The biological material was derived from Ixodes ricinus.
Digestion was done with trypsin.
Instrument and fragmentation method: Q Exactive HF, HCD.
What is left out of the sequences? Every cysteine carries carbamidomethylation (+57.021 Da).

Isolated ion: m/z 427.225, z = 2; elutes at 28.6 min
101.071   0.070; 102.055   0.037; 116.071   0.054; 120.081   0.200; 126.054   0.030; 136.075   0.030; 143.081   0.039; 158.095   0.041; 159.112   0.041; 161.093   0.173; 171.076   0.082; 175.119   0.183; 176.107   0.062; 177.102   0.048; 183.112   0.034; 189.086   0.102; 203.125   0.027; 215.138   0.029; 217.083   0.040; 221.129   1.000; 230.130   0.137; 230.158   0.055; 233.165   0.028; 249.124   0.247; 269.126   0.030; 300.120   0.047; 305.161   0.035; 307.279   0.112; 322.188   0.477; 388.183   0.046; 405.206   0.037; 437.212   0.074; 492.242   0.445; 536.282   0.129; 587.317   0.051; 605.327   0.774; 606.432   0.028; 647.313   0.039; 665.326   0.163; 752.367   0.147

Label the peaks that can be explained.
ion	m/z
Imm-E	102.06
Imm-F	120.08
y1-NH3	158.10
int(ST-CO)	161.09
int(ST-H2O)	171.08
y1	175.12
int(ST)	189.09
a2	221.13
b2	249.12
y3-NH3	388.18
y3	405.21
y4	492.24
y5-H2O	587.32
y5	605.33

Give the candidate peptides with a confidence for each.
TFISTER
Confidence: 95%
Competing matches: none found

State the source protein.
Phosphoenolpyruvate carboxykinase [GTP] (A0A0K8R3P5), residues 137 to 143.

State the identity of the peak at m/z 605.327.
m/z: 605.327 | Ion: y5 | Description: the last 5 residues (ISTER), charge 1+